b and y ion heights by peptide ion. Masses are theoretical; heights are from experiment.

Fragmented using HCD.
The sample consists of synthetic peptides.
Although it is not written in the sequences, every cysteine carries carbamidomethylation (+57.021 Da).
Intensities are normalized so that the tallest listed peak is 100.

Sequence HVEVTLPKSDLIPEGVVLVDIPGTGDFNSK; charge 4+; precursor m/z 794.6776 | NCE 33
147.113  3 = y1
234.145  3 = y2
237.135  15 = b2
340.192  1 = b6^2+
348.188  3 = y3
366.177  4 = b3
461.717  39 = y9^2+
465.246  9 = b4
477.273  1 = b13^3+
495.256  11 = y4
518.259  2 = y10^2+
539.294  6 = b15^3+
553.796  2 = b10^2+
566.293  6 = b5
572.317  8 = b16^3+
605.340  4 = b17^3+
610.283  1 = y5
610.338  2 = b11^2+
643.035  1 = b18^3+
666.880  22 = b12^2+
679.377  34 = b6
715.406  2 = b13^2+
768.352  5 = y7
776.430  2 = b7
779.927  3 = b14^2+
780.917  1 = y15^2+
808.438  32 = b15^2+
809.428  23 = y16^2+
825.374  13 = y8
857.972  38 = b16^2+
907.507  25 = b17^2+
922.427  100 = y9
937.511  4 = y27^3+
964.049  7 = b18^2+
1013.583  1 = b19^2+
1035.510  6 = y10
1071.096  5 = b20^2+
1150.537  11 = y11
1219.668  2 = b11
1249.606  6 = y12
1332.752  20 = b12
1362.690  3 = y13

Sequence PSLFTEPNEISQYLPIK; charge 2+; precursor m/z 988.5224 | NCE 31
147.113  15 = y1
185.092  24 = b2
260.197  4 = y2
298.176  53 = b3
357.250  74 = y3
445.245  21 = b4
470.334  15 = y4
546.292  10 = b5
633.397  10 = y5
651.359  6 = y11^2+
675.335  28 = b6
761.456  4 = y6
848.488  18 = y7
961.572  6 = y8
1015.473  7 = b9
1204.657  5 = y10
1301.710  100 = y11
1430.753  18 = y12
1531.800  26 = y13
1678.869  8 = y14

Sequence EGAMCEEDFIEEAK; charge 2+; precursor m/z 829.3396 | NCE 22
147.113  15 = y1
187.071  9 = b2
218.150  28 = y2
258.108  32 = b3
347.193  19 = y3
389.149  15 = b4
476.235  50 = y4
549.180  10 = b5
589.319  16 = y5
635.269  37 = y10^2+
700.789  58 = y11^2+
851.415  31 = y7
922.292  5 = b8
980.457  47 = y8
1109.500  77 = y9
1269.530  100 = y10

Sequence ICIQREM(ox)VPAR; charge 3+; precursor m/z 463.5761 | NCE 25
172.108  1 = y3^2+
175.119  1 = y1
274.122  17 = b2
336.187  1 = b5^2+
343.209  5 = y3
387.206  1 = b3
400.708  1 = b6^2+
437.732  5 = y7^2+
442.277  1 = y4
474.225  1 = b7^2+
501.761  21 = y8^2+
515.265  1 = b4
523.760  1 = b8^2+
558.303  100 = y9^2+
572.286  1 = b9^2+
589.313  1 = y5
638.318  98 = y10^2+
671.366  1 = b5
718.355  1 = y6
800.408  1 = b6
947.444  1 = b7
1046.512  1 = b8

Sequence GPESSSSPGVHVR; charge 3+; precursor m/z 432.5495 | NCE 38
155.081  76 = b2
175.119  51 = y1
206.127  9 = y3^2+
274.187  21 = y2
284.124  8 = b3
284.172  8 = y5^2+
332.698  74 = y6^2+
376.214  15 = y7^2+
411.246  40 = y3
510.315  11 = y4
567.336  54 = y5
664.389  100 = y6
751.421  20 = y7
838.453  23 = y8
925.485  11 = y9

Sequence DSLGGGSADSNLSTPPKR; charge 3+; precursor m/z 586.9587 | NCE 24
175.119  3 = y1
203.066  6 = b2
316.150  3 = b3
373.172  4 = b4
430.193  2 = b5
497.319  5 = y4
593.315  7 = y11^2+
598.367  2 = y5
636.831  5 = y12^2+
665.341  9 = y13^2+
693.852  34 = y14^2+
722.363  100 = y15^2+
778.905  14 = y16^2+
999.558  1 = y9

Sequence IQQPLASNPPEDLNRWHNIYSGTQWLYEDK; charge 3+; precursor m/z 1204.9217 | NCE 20
147.113  10 = y1
242.150  86 = b2
262.140  8 = y2
370.208  100 = b3
391.182  9 = y3
554.246  9 = y4
580.345  11 = b5
651.382  30 = b6
852.457  39 = b8
877.413  8 = y14^2+
999.003  9 = b17^2+
1082.515  99 = y8
1112.567  27 = b19^2+
1139.537  9 = y9
1226.569  12 = y10
1381.154  70 = y22^2+
1389.632  15 = y11
1438.175  12 = y23^2+
1481.691  13 = y24^2+
1622.278  52 = y27^2+

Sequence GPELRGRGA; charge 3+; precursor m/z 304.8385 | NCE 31
147.076  13 = y2
315.196  66 = y6^2+
360.199  30 = y4
379.717  100 = y7^2+
428.243  22 = y8^2+

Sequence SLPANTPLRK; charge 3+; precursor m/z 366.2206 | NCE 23
147.113  1 = y1
201.123  11 = b2
257.179  1 = y4^2+
303.214  1 = y2
307.703  1 = y5^2+
364.724  2 = y6^2+
400.243  5 = y7^2+
416.298  1 = y3
448.769  100 = y8^2+
505.311  1 = y9^2+
513.351  11 = y4
614.398  4 = y5
728.441  13 = y6
799.478  7 = y7

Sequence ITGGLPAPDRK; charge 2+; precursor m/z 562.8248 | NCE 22
147.113  1 = y1
215.139  9 = b2
303.214  7 = y2
329.182  30 = b4
342.195  4 = y6^2+
398.737  1 = y7^2+
427.248  1 = y8^2+
442.266  32 = b5
455.759  19 = y9^2+
489.772  1 = b10^2+
506.283  18 = y10^2+
515.294  6 = y4
586.331  3 = y5
610.356  3 = b7
683.383  100 = y6
796.468  2 = y7
822.436  4 = b9
853.489  2 = y8
910.510  14 = y9
978.537  1 = b10
1011.558  2 = y10

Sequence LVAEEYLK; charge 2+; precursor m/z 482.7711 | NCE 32
147.113  7 = y1
213.160  23 = b2
260.197  12 = y2
284.197  2 = b3
376.695  1 = y6^2+
413.239  1 = b4
423.260  12 = y3
426.229  1 = y7^2+
542.282  1 = b5
552.303  12 = y4
681.345  10 = y5
705.345  1 = b6
752.383  100 = y6
851.451  19 = y7